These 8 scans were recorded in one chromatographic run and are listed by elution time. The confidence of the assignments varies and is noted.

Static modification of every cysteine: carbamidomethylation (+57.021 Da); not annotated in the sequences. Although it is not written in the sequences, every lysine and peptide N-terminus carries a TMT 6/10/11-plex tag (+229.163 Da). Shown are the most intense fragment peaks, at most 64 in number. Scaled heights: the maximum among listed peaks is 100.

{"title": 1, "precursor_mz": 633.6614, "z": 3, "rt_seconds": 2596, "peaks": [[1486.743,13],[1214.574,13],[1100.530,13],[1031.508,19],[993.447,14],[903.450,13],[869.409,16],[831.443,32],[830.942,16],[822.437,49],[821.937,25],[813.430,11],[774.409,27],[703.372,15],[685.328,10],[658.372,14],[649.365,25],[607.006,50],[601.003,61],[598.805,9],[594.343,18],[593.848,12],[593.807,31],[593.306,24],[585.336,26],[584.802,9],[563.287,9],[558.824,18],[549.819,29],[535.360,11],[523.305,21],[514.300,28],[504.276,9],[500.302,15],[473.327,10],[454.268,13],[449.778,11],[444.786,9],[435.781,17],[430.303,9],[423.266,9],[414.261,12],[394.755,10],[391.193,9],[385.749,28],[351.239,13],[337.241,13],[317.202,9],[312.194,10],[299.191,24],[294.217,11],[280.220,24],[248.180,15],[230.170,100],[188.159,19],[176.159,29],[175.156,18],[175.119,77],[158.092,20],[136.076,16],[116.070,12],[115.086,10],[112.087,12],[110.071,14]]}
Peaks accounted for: 175.12 y1+ +R, 391.19 y3+ +SE, 504.28 y4+ +L, 703.37 y6+ +AQ, 774.41 y7+ +A, 903.45 y8+ +E, 1031.51 y10+ +GA, 294.22 b1++ +K, 351.24 b2++ +N, 563.29 b6++, 598.81 b7++ +A, 158.09 y1-NH3+, 1100.53 y11-H3PO4+, 1214.57 y12-H3PO4+, 385.75 b3-H3PO4++, 414.26 b4-H3PO4++, 449.78 b5-H3PO4++, 514.30 b6-H3PO4++, 549.82 b7-H3PO4++, 585.34 b8-H3PO4++, 649.37 b9-H3PO4++, 601.00 p-H3PO4+++, 112.09 Imm-R-NH3, 230.17 cleaved tag
Proposed sequence: KNS(+79.97)GAEAAQLSER
Confidence: confident
Also possible: n/a
Elemental formula: C70[13C]8H134N21[15N]2O29P
Matched intensity: 46%
Organism: Homo sapiens
Observed mass: 1897.962 Da

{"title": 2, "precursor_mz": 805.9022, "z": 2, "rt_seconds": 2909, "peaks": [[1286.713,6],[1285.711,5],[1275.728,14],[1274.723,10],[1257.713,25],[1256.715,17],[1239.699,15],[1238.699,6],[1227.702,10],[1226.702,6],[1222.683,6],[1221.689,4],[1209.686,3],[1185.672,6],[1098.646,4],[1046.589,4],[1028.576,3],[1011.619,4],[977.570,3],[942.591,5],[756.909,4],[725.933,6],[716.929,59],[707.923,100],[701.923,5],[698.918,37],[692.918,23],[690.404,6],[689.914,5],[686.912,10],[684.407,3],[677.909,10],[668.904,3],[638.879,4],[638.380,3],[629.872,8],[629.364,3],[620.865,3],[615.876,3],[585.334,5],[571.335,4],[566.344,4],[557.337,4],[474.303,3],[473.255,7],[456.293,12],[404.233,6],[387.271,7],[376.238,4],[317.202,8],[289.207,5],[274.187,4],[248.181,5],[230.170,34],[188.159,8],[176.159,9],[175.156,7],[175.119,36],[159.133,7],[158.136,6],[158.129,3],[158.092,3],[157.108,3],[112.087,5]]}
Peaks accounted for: 175.12 y1+ +R, 274.19 y2+ +V, 387.27 y3+ +L, 317.20 b1+ +S, 404.23 b2+ +S, 157.11 y1-H2O+, 158.09 y1-NH3+, 456.29 y4-H3PO4+, 585.33 y5-H3PO4+, 942.59 y6-H3PO4+, 473.26 b3-H3PO4+, 289.21 a1+, 376.24 a2+, 756.91 p-H3PO4++, 112.09 Imm-R-NH3, 230.17 cleaved tag
Proposed sequence: SSS(+79.97)KES(+79.97)LVR
Confidence: fairly confident
Also possible: n/a
Elemental formula: C56[13C]8H115N15[15N]2O26P2
Matched intensity: 23%
Organism: Homo sapiens
Observed mass: 1609.790 Da

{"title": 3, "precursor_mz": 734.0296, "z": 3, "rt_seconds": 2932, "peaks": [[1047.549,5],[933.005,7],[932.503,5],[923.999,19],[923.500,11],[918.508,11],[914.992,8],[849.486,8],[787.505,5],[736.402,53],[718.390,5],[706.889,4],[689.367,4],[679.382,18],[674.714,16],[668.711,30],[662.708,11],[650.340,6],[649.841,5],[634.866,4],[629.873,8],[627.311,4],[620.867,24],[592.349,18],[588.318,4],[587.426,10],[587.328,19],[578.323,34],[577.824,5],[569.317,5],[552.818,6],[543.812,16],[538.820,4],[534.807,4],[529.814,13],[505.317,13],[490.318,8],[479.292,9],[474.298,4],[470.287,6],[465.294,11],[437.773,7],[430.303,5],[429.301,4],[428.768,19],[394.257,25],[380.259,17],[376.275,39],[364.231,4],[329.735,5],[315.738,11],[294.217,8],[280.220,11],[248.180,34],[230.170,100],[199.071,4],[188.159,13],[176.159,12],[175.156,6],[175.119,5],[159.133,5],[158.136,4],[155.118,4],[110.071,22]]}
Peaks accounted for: 376.28 y1+ +K, 505.32 y2+ +E, 592.35 y3+ +S, 679.38 y4+ +S, 736.40 y5+ +G, 849.49 y6+ +I, 587.43 b1+ +K, 294.22 b1++, 329.74 b2++ +A, 787.51 b3+ +E, 394.26 b3++, 718.39 y5-H2O+, 918.51 y7-H3PO4+, 1047.55 y8-H3PO4+, 428.77 b4-H3PO4++, 479.29 b5-H3PO4++, 543.81 b6-H3PO4++, 627.31 b7-H3PO4++, 230.17 cleaved tag
Proposed sequence: KAES(+79.97)TES(+79.97)IGSSEK
Confidence: leaning
Also possible: KAEST(+79.97)ES(+79.97)IGSSEK (doubtful)
Organism: Homo sapiens
Observed mass: 2199.067 Da

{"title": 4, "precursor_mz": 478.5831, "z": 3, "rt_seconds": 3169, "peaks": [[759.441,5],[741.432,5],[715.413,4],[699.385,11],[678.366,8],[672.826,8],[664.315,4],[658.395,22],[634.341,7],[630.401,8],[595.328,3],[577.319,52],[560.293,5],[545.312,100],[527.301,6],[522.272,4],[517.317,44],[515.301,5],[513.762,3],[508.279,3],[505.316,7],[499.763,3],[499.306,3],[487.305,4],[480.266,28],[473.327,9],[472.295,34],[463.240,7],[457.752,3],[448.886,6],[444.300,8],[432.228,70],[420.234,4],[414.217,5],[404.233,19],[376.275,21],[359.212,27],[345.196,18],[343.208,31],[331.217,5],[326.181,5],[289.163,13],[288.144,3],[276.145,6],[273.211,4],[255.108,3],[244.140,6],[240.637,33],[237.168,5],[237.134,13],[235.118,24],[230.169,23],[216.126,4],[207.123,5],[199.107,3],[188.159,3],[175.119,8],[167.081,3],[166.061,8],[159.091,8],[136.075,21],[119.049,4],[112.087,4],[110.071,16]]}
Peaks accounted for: 175.12 y1+ +R, 345.20 b1+ +D, 432.23 b2+ +S, 545.31 b3+ +L, 658.40 b4+ +I, 759.44 b5+ +T, 244.14 y2-H3PO4+, 343.21 y3-H3PO4+, 480.27 y4-H3PO4+, 240.64 y4-H3PO4++, 577.32 y5-H3PO4+, 289.16 y5-H3PO4++, 678.37 y6-H3PO4+, 414.22 b2-H2O+, 527.30 b3-H2O+, 741.43 b5-H2O+, 404.23 a2+, 517.32 a3+, 630.40 a4+, 199.11 int TP, 207.12 int PH-CO, 235.12 int PH, 237.13 int HV, 110.07 Imm-H, 112.09 Imm-R-NH3, 230.17 cleaved tag
Proposed sequence: DSLITPHVS(+79.97)R
Confidence: confident
Also possible: n/a
Elemental formula: C56[13C]4H102N16[15N]O21P
Matched intensity: 67%
Observed mass: 1432.727 Da

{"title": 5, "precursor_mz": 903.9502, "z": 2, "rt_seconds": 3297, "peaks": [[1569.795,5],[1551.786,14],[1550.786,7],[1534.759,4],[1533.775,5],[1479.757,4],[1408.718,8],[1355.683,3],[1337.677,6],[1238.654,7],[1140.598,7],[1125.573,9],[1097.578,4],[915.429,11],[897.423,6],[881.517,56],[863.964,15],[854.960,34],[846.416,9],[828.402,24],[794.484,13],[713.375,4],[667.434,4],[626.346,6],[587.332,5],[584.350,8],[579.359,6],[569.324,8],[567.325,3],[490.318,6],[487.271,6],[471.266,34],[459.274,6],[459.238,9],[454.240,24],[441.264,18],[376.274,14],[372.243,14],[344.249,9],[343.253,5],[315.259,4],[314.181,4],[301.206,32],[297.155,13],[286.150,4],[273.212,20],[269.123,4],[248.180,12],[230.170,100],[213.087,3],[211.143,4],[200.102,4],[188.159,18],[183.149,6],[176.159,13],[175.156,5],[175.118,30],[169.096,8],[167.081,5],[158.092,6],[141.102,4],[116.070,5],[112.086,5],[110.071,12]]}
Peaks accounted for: 175.12 y1+ +R, 471.27 y4+ +PAQ, 584.35 y5+ +L, 794.48 y7+ +PL, 881.52 y8+ +S, 441.26 y8++, 301.21 b1+ +A, 372.24 b2+ +A, 459.27 b3+ +S, 587.33 b4+ +Q, 158.09 y1-NH3+, 286.15 y2-NH3+, 454.24 y4-NH3+, 567.33 y5-NH3+, 1337.68 y13-H3PO4+, 1408.72 y14-H3PO4+, 569.32 b4-H2O+, 626.35 b5-H2O+, 713.38 b6-H3PO4+, 828.40 b7-H3PO4+, 915.43 b8-H3PO4+, 1125.57 b10-H3PO4+, 1238.65 b11-H3PO4+, 273.21 a1+, 344.25 a2+, 854.96 p-H3PO4++, 141.10 int PA-CO, 169.10 int PA, 183.15 int PL-CO, 200.10 int AQ, 211.14 int PL, 297.16 int PAQ, 112.09 Imm-R-NH3, 230.17 cleaved tag
Proposed sequence: AASQGS(+79.97)DSPLLPAQR
Confidence: leaning
Also possible: AASQGSDS(+79.97)PLLPAQR (doubtful); AAS(+79.97)QGSDSPLLPAQR (doubtful)
Organism: Homo sapiens
Observed mass: 1805.886 Da

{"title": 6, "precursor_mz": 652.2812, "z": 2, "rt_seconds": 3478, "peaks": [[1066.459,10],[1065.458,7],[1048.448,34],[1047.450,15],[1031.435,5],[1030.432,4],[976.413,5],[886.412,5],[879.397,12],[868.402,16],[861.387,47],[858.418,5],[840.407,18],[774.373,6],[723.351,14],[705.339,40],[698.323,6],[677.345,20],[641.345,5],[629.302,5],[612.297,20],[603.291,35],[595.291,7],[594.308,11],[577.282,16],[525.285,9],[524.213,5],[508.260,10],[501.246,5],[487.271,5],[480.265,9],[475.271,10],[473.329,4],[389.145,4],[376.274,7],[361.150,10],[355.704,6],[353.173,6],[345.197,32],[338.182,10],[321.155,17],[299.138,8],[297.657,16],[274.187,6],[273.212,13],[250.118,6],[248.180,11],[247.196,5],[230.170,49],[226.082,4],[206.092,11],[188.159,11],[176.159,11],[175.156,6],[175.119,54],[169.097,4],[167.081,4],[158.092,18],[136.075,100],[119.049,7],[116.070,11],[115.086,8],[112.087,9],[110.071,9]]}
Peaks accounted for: 175.12 y1+ +R, 338.18 y2+ +Y, 501.25 y3+ +Y, 629.30 y4+ +Q, 345.20 b1+ +D, 508.26 b2+ +Y, 158.09 y1-NH3+, 321.16 y2-NH3+, 698.32 y5-H3PO4+, 861.39 y6-H3PO4+, 577.28 b3-H3PO4+, 705.34 b4-H3PO4+, 868.40 b5-H3PO4+, 480.27 a2+, 603.29 p-H3PO4++, 112.09 Imm-R-NH3, 136.08 Imm-Y, 230.17 cleaved tag
Proposed sequence: DYS(+79.97)QYYR
Confidence: confident
Also possible: n/a
Elemental formula: C53[13C]4H80N12[15N]O20P
Matched intensity: 53%
Organism: Homo sapiens
Observed mass: 1302.548 Da

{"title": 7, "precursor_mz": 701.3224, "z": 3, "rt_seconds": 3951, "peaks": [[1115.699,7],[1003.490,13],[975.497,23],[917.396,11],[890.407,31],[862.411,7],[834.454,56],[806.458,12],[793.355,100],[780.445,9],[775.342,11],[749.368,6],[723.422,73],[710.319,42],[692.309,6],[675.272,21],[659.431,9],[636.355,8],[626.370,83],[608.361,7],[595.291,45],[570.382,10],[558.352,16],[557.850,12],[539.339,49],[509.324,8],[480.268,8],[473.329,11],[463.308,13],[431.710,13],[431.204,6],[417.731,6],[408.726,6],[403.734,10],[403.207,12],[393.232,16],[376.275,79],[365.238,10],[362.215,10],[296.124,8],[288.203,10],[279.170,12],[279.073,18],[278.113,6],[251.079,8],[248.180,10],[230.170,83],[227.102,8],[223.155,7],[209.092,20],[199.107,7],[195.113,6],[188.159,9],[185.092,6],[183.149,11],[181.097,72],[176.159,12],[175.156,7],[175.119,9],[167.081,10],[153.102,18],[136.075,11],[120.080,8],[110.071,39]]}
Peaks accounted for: 376.28 y1+ +K, 539.34 y2+ +Y, 626.37 y3+ +S, 723.42 y4+ +P, 362.22 y4++, 393.23 b1+ +Y, 480.27 b2+ +S, 595.29 b3+ +D, 710.32 b4+ +D, 608.36 y3-H2O+, 806.46 y5-H3PO4+, 403.73 y5-H3PO4++, 692.31 b4-H2O+, 793.36 b5-H3PO4+, 890.41 b6-H3PO4+, 1003.49 b7-H3PO4+, 365.24 a1+, 167.08 int PS-H2O, 185.09 int PS, 251.08 int T(+79.97)P-CO, 279.07 int T(+79.97)P, 136.08 Imm-Y, 230.17 cleaved tag
Proposed sequence: YSDDT(+79.97)PLPT(+79.97)PSYK
Confidence: confident
Also possible: n/a
Elemental formula: C83[13C]8H140N16[15N]2O34P2
Matched intensity: 57%
Organism: Homo sapiens
Observed mass: 2100.945 Da

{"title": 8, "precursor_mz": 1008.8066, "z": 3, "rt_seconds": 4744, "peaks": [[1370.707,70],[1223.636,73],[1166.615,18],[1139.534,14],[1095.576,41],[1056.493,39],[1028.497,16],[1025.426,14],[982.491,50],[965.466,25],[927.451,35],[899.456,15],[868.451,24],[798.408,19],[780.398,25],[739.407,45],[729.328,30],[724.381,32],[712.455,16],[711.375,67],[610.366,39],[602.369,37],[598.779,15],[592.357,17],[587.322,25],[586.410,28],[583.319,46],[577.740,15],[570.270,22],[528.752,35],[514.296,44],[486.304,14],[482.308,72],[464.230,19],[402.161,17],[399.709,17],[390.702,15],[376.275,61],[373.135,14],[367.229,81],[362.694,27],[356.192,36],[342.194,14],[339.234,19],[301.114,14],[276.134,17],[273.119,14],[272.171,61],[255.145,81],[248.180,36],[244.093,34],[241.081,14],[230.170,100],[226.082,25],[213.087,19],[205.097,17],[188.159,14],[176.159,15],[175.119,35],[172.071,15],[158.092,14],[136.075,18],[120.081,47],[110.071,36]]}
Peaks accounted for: 175.12 y1+ +R, 272.17 y2+ +P, 482.31 y4+ +PL, 610.37 y5+ +Q, 739.41 y6+ +E, 868.45 y7+ +E, 982.49 y8+ +N, 1095.58 y9+ +L, 1166.62 y10+ +A, 1223.64 y11+ +G, 1370.71 y12+ +F, 367.23 b1+ +H, 514.30 b2+ +F, 1025.43 b6+, 577.74 b7++ +E, 158.09 y1-NH3+, 255.15 y2-NH3+, 965.47 y8-NH3+, 583.32 b3-H3PO4+, 711.38 b4-H3PO4+, 356.19 b4-H3PO4++, 798.41 b5-H3PO4+, 399.71 b5-H3PO4++, 927.45 b6-H3PO4+, 464.23 b6-H3PO4++, 1056.49 b7-H3PO4+, 528.75 b7-H3PO4++, 729.33 b11-H3PO4++, 339.23 a1+, 486.30 a2+, 172.07 int GN, 205.10 int FG, 226.08 int NE-H2O, 244.09 int NE, 273.12 int TGN, 276.13 int FGA, 301.11 int GNE, 373.14 int NEE, 402.16 int ETGN, 110.07 Imm-H, 120.08 Imm-F, 230.17 cleaved tag
Proposed sequence: HFS(+79.97)QSEETGNEVFGALNEEQPLPR
Confidence: fairly confident
Also possible: HFSQS(+79.97)EETGNEVFGALNEEQPLPR (doubtful)
Elemental formula: C125[13C]4H196N34[15N]O47P
Matched intensity: 76%
Organism: Homo sapiens
Observed mass: 3023.398 Da

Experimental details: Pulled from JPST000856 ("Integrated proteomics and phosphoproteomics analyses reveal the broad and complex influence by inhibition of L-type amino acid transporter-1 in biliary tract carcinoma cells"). This sample is of Homo sapiens origin. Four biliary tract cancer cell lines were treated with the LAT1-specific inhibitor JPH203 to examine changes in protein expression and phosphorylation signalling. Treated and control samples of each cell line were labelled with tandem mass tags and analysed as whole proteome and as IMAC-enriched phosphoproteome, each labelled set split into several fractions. Proteins were digested with trypsin. The mass spectrometer was Q Exactive.